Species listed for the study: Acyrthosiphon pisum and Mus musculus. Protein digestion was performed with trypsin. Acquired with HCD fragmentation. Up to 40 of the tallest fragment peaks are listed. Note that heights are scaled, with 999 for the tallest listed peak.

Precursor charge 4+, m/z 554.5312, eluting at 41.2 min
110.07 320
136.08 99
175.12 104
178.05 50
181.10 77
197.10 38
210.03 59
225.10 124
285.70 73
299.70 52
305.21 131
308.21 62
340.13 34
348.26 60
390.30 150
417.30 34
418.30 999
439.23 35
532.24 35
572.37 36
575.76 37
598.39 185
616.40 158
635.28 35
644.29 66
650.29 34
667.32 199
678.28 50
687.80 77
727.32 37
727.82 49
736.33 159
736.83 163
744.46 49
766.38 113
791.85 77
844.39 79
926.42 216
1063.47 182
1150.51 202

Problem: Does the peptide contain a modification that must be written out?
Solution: Yes. The peptide carries the following: a TMTpro tag on the N-terminus and carbamidomethylation on C10.

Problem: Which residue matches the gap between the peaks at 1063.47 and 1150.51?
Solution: Observed difference: 87.04. Matching residue: serine (S). Residue mass: 87.03.

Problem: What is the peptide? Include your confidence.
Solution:
#1 [+304.2071]-LPTQPSHSHC[+57.0215]VNNTYR	99%

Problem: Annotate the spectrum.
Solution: 175.12 [y(1)], 439.23 [y(3)], 667.32 [y(5)], 766.38 [y(6)], 926.42 [y(7)], 1063.47 [y(8)], 532.24 [y(8)(2+)], 1150.51 [y(9)], 575.76 [y(9)(2+)], 644.29 [y(10)(2+)], 687.80 [y(11)(2+)], 736.33 [y(12)(2+)], 418.30 [b(1)], 616.40 [b(3)], 744.46 [b(4)], 650.29 [y(5)-17], 635.28 [y(10)-18(2+)], 727.32 [y(12)-18(2+)], 727.82 [y(12)-17(2+)], 791.85 [y(13)-17(2+)], 598.39 [b(3)-18], 390.30 [a(1)], 197.10 [SH-28 internal], 225.10 [SH internal], 110.07 [H immonium], 136.08 [Y immonium], 305.21 [intact tag], 736.83 [y(12)(2+) M+1]

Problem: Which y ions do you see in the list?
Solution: y1, y3, y5, y6, y7, y8, y9, y10, y11 and y12.

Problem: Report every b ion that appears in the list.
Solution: b1, b3 and b4.

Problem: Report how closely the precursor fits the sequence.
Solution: Calculated m/z 554.5304 implies an error of +1.5 ppm.

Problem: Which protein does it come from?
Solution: Kelch-like protein 22 (Klhl22, Q99JN2, Mus musculus), residues 13 to 28.